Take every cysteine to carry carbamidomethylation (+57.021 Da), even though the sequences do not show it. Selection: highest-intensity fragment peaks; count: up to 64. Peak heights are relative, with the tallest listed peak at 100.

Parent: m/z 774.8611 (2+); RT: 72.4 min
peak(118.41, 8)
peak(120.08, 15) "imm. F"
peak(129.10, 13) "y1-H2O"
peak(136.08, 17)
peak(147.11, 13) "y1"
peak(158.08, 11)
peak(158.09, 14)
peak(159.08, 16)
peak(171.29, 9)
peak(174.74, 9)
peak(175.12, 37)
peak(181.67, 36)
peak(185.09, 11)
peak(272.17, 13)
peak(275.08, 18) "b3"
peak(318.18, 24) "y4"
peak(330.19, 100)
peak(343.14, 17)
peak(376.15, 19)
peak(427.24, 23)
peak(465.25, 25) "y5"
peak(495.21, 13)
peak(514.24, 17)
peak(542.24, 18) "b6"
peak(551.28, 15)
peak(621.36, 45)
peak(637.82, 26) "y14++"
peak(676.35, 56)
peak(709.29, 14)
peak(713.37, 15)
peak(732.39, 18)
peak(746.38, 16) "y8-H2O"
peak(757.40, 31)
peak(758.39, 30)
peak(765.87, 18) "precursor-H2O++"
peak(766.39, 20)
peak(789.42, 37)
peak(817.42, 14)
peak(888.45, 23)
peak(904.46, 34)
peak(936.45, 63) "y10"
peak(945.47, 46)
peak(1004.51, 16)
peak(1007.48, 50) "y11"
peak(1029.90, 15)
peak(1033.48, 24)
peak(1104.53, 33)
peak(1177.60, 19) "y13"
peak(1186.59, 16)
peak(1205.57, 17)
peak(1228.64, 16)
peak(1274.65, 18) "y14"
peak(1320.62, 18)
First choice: CGGPGLAGDEAVFGGGK, 90%
Mods: only the fixed ones
Elemental formula: C65H101N19O23S
Monoisotopic mass: 1547.7038 Da
Precursor error: +2.5 ppm
Intensity explained: 27%
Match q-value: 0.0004
Protein match: Urease subunit alpha (ureC, P9WFF1)
Order taken from the database: C1-G3, G5-L6, G8-V12

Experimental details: The sample is from Mycobacterium tuberculosis H37Rv. Peptides were generated by digestion with trypsin. Instrument of acquisition: Orbitrap Eclipse.